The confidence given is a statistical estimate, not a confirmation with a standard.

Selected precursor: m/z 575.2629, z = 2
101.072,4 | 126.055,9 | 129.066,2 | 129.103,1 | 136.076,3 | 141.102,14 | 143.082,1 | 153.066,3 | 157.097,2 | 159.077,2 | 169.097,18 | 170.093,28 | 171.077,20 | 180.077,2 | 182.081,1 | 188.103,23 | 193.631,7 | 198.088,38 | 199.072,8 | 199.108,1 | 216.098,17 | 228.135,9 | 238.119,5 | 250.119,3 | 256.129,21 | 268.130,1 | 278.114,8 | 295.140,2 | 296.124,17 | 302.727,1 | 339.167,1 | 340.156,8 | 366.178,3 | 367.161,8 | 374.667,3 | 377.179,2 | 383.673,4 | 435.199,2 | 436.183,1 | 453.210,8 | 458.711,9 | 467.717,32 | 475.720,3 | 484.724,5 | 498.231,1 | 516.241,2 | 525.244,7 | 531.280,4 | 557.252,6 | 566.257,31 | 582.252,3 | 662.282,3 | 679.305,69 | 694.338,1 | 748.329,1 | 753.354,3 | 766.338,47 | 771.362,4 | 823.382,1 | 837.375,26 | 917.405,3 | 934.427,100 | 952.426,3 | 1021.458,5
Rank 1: QSPASPERDY
Certainty: 0.99
Other possibilities: nothing close
Monoisotopic mass: 1148.5098 Da; Precursor error: +1.2 ppm; Matched intensity: 81%; Source protein: Keratin, type I cytoskeletal 13 (KRT13, P13646); Organism: Homo sapiens
Fragment assignments:
- y(1), 182.081
- y(3), 453.210
- y(4), 582.252
- y(5), 679.305
- y(5)++, 340.156
- y(6), 766.338
- y(6)++, 383.673
- y(7), 837.375
- y(8), 934.427
- y(8)++, 467.717
- y(9), 1021.458
- b(2), 216.098
- b(9)++, 484.724
- y(3)-H2O, 435.199
- y(3)-NH3, 436.183
- y(5)-NH3, 662.282
- y(6)-H2O, 748.329
- y(6)-H2O++, 374.667
- y(8)-NH3, 917.405
- y(8)-H2O++, 458.711
- b(2)-H2O, 198.088
- b(2)-NH3, 199.072
- b(3)-H2O, 295.140
- b(3)-NH3, 296.124
- b(4)-H2O, 366.178
- b(4)-NH3, 367.161
- b(9)-H2O++, 475.720
- a(1), 101.072
- a(2), 188.103
- precursor-H2O++, 566.257
- int. PA-CO, 141.102
- int. AS, 159.077
- int. PA, 169.097
- int. SPA-H2O, 238.119
- int. SPA, 256.129
- int. PERD, 498.231
- immonium Y, 136.076

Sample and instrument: The material is from Homo sapiens. Sample details: material: saliva; clinical group: healthy; fraction: 2. Fragmentation | HCD.